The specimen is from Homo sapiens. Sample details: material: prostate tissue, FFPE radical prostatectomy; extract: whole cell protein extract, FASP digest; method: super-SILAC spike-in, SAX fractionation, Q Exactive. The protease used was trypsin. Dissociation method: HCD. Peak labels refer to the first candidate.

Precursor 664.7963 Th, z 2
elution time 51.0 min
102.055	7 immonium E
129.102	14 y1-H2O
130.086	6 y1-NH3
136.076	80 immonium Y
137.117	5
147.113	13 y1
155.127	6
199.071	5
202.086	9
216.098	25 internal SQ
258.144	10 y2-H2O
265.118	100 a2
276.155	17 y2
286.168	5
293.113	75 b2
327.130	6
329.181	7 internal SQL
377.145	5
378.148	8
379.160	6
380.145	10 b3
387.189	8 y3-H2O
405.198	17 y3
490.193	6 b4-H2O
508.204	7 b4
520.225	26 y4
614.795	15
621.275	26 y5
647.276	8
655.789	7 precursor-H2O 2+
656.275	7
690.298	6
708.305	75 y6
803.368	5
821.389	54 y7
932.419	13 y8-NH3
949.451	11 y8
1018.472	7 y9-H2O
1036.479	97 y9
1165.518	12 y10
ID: YESQLSTN[Deamidated]EEK
Reliability: confident
Close rivals: none
Modified residues: deamidation on N8; Elemental formula: C55H85N13O25; Monoisotopic mass: 1327.5780 Da; Precursor mass error: +0.1 ppm; Backbone bonds with an ion: 10 of 10; Species: Homo sapiens; Measured neutral mass: 1327.578 Da; Order not shown by the fragments: none